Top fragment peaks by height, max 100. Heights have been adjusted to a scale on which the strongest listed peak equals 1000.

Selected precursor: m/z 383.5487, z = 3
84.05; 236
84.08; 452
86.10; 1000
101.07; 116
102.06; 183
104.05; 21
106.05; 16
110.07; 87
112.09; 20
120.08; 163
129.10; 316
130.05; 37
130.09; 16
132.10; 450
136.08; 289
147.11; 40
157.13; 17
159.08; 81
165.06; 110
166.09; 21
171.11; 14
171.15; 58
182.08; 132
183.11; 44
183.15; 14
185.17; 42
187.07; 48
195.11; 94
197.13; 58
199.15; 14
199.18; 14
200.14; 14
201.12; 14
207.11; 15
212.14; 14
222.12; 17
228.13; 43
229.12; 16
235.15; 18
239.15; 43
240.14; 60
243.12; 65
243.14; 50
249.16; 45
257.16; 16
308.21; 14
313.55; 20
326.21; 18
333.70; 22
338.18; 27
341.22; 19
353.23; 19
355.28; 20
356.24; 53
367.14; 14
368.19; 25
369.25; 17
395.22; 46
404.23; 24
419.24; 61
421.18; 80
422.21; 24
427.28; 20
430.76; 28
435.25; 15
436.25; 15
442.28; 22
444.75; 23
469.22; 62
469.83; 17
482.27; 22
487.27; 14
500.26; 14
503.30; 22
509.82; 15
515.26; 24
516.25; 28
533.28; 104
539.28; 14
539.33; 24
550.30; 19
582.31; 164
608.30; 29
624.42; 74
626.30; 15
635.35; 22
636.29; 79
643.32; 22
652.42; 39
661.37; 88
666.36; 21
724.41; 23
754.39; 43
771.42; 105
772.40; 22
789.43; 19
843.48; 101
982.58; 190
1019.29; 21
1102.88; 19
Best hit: KQFEKQVEL
Probability correct: 0.99
Mods: none
Molecular formula: C52H85N13O16
Monoisotopic mass: 1147.6237 Da
Precursor mass error: +0.5 ppm
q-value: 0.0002
Protein: Cytoplasmic dynein 1 heavy chain 1 (DYNC1H1, Q14204)
Residues: 1181-1189
Species: Homo sapiens
Neutral mass: 1147.624 Da
Fragment ions:
imm E-H2O	84.05
imm K-NH3	84.08
imm L/I	86.10
imm Q	101.07
imm E	102.06
imm F	120.08
y1	132.10
b2-H2O	239.15
b2-NH3	240.14
y2-H2O	243.14
b2	257.16
b6++	395.22
b3	404.23
b7++	444.75
b4-H2O	515.26
b4-NH3	516.25
b4	533.28
b5	661.37
b6-H2O	771.42
b6-NH3	772.40
b6	789.43

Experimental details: Origin (species): Homo sapiens. Recorded for this sample: material: ovarian tumor tissue; clinical group: high-grade serous ovarian carcinoma; extract: MHC class I immunoprecipitated peptides (W6/32). Digestion: none; peptides measured without protease treatment. MS instrument: Q Exactive HF.